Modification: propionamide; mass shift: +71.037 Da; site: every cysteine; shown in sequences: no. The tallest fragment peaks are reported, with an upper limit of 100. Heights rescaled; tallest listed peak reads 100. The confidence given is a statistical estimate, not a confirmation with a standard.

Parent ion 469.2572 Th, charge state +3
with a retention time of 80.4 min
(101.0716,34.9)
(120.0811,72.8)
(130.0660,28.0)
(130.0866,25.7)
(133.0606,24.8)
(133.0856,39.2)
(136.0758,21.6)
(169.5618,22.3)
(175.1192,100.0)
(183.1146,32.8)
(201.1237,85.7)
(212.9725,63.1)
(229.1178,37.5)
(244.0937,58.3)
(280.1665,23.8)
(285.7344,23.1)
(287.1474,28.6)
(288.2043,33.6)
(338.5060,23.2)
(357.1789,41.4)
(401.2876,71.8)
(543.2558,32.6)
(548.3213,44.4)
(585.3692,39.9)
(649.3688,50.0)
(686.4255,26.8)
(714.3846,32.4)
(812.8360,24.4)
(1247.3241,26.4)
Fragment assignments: 175.1192 y1 +R, 288.2043 y2 +L, 401.2876 y3 +L, 548.3213 y4 +M[Oxidation], 649.3688 y5 +T, 229.1178 b2 +LD, 357.1789 b3 +Q, 543.2558 b4 +W, 585.3692 y5-CH4SO, 201.1237 a2, 244.0937 DQ internal, 101.0716 immonium Q
Suggested sequence: LDQWLTTM[Oxidation]LLR, 0.99
Modifications: oxidation on M8 | Elemental formula: C63H104N16O18S | Theoretical neutral mass: 1404.7435 Da | Precursor error: +4.4 ppm | Share of listed intensity explained: 54% | Backbone bonds with an ion: 8 of 10 | Neutral mass: 1404.750 Da | Residues the ladder does not order: L1-D2, L5-T6

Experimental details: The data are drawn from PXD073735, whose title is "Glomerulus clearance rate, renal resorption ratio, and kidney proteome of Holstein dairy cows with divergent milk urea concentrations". In terms of species, the sample is from Bos taurus. Sample conditions: strain: German Holstein; material: kidney cortex and medulla; medium: total mixed ration, 15% crude protein. The digestion used trypsin. Instrument: Q Exactive HF.